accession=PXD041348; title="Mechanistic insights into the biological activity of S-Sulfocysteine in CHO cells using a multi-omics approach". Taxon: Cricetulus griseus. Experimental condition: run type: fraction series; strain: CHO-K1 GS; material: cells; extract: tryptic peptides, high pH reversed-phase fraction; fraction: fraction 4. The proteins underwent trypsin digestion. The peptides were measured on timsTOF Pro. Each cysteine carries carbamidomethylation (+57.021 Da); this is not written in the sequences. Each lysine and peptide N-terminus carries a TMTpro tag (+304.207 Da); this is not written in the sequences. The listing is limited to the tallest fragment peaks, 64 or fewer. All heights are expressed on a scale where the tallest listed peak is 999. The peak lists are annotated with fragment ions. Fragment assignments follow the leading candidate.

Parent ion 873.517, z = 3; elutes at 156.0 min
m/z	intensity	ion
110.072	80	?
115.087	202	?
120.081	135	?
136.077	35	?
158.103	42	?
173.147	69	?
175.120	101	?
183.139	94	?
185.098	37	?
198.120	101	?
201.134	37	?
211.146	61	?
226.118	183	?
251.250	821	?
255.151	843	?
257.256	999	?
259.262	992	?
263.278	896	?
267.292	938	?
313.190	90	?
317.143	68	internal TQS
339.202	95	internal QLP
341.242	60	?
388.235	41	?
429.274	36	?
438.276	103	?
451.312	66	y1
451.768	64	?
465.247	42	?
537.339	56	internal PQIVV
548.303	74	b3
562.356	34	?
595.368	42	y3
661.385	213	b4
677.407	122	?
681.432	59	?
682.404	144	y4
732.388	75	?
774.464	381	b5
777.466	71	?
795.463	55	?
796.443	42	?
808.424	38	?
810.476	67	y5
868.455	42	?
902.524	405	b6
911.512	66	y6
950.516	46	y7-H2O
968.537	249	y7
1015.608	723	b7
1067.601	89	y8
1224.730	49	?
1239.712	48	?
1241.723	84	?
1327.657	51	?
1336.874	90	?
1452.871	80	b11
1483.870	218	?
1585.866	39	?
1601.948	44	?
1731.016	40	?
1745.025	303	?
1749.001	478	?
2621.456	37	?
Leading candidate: GADIIQLPQIVVVGTQSSGK
Est. probability: 99%
Mods: only the fixed ones
Theoretical neutral mass: 2617.5300 Da
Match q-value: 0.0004
Protein: Dynamin-1-like protein (Dnm1l, A0A8C2QMP3)
Protein positions: 19-38
Neutral mass: 2617.529 Da
Cleavage: one end was not made by the enzyme
Order not fixed by the main ion series: G1-D3, P8-V11, S18-G19